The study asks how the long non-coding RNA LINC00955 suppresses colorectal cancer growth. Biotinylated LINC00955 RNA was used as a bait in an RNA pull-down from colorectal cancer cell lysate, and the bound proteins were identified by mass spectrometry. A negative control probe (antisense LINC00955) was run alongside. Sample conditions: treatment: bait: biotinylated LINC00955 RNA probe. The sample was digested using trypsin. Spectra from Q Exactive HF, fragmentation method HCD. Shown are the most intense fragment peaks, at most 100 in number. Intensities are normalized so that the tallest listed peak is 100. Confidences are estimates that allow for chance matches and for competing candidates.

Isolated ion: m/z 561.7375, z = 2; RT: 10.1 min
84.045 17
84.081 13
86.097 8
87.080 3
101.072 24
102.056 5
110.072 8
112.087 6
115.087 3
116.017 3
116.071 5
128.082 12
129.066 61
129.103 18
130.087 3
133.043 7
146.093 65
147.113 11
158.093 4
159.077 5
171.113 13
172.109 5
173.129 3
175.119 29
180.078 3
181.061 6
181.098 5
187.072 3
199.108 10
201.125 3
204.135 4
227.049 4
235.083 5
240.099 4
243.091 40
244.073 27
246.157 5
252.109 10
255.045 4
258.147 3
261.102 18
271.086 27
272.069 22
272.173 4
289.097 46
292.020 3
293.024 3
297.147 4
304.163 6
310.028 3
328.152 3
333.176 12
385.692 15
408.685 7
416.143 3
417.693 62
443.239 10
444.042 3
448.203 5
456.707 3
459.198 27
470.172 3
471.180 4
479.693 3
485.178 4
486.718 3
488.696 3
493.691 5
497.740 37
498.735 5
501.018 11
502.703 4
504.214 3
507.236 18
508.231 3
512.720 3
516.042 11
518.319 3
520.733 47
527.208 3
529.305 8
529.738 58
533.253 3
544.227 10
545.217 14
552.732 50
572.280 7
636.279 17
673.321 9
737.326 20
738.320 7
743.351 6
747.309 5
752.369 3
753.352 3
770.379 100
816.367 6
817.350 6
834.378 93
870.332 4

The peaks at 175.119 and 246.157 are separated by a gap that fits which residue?
The step is 71.038; alanine (A) has residue mass 71.037 and matches it.

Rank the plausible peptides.
QC[+57.0215]PTENM[+15.9949]AR [secure, 99%]

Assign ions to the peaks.
175.119 -> y1; 246.157 -> y2; 507.236 -> y4; 636.279 -> y5; 737.326 -> y6; 834.378 -> y7; 417.693 -> y7^2; 289.097 -> b2; 158.093 -> y1-NH3; 443.239 -> y4-CH4SO; 572.280 -> y5-CH4SO; 770.379 -> y7-CH4SO; 816.367 -> y7-H2O; 817.350 -> y7-NH3; 385.692 -> y7-CH4SO^2; 408.685 -> y7-H2O^2; 271.086 -> b2-H2O; 272.069 -> b2-NH3; 470.172 -> b4-NH3; 101.072 -> a1; 261.102 -> a2; 529.738 -> precursor-CH4SO^2; 552.732 -> precursor-H2O^2; 328.152 -> internal PTE; 84.045 -> Imm-E-H2O; 102.056 -> Imm-E; 112.087 -> Imm-R-NH3; 133.043 -> Imm-C(cam)